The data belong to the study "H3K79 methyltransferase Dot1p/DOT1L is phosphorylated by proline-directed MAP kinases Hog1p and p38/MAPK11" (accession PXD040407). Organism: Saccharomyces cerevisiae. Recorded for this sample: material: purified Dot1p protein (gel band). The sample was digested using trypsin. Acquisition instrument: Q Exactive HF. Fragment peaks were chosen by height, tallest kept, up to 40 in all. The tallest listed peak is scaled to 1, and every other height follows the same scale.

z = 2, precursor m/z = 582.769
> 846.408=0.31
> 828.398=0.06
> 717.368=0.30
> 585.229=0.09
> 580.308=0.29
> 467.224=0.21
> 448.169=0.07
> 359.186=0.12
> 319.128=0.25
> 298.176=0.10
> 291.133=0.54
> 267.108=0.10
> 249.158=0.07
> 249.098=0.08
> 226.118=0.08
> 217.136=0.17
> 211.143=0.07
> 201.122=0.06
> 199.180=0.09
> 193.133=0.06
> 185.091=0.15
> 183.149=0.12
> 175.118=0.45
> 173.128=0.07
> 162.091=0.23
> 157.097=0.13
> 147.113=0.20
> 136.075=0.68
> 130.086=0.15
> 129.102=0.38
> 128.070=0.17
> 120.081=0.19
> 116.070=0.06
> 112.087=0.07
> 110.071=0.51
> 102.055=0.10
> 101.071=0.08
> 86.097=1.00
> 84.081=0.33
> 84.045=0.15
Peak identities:
84.045 immonium E-H2O
86.097 immonium L/I
102.055 immonium E
110.071 immonium H
112.087 immonium R-NH3
136.075 immonium Y
162.091 a1
175.118 y1
249.098 internal EH-H2O
267.108 internal EH
291.133 a2
319.128 b2
359.186 y5²⁺
448.169 b3
467.224 y3
580.308 y4
585.229 b4
717.368 y5
828.398 y6-H2O
846.408 y6
Best hit: [Delta:H(2)C(2)]-YEEHLYER
ID confidence: 0.85
Monoisotopic mass: 1163.5247 Da; Intensity explained: 67%; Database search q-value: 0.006; Protein match: Glutathione S-transferase class-mu 26 kDa isozyme (P08515); Residues: 28-35; Observed mass: 1163.523 Da; Order not fixed by the main ion series: Y1-E2, Y6-E7